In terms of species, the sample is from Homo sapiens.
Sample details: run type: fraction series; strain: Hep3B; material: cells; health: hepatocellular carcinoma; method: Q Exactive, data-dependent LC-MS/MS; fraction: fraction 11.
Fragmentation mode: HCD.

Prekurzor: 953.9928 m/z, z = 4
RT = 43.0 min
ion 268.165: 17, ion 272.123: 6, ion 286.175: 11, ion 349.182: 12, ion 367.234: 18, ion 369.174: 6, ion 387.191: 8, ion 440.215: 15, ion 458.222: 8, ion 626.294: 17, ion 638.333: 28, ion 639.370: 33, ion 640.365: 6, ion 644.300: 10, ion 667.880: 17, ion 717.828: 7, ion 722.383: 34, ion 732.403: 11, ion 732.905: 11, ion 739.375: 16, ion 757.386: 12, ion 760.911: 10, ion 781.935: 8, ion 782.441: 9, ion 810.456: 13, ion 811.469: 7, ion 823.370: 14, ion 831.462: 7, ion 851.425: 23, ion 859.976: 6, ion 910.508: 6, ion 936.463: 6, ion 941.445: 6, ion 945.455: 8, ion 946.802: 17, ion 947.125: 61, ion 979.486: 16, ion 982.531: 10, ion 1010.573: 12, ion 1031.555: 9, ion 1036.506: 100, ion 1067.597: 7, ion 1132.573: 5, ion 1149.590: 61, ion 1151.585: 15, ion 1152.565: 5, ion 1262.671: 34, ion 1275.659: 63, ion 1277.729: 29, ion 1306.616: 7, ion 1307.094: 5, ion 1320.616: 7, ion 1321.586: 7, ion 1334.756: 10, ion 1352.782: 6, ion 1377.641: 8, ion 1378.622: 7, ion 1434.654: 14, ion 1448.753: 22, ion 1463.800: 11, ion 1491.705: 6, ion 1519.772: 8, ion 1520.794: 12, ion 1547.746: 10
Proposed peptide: (+43.01)-WLRLILEVHQFSRDASVAEAWLLGQEPYLSSR
Conf.: 90%
Not ruled out: none
Chemical formula: C174H266N48O49; Calculated monoisotopic mass: 3811.9798 Da; Share of listed intensity explained: 31%; Bond coverage: 8 of 31; From protein: Spectrin beta chain, non-erythrocytic 1 (SPTBN1, Q01082); Residues: 2012-2043; Organism: Homo sapiens; Measured neutral mass: 3811.942 Da; Stretches of unproven order: W1-A20, P27-L29, S30-R32
Assignments: 272.12 is int AEA | 349.18 is y3 | 722.38 is y6 | 851.43 is y7 | 979.49 is y8 | 1036.51 is y9 | 1132.57 is y10-NH3 | 1149.59 is y10 | 1262.67 is y11 | 1448.75 is y12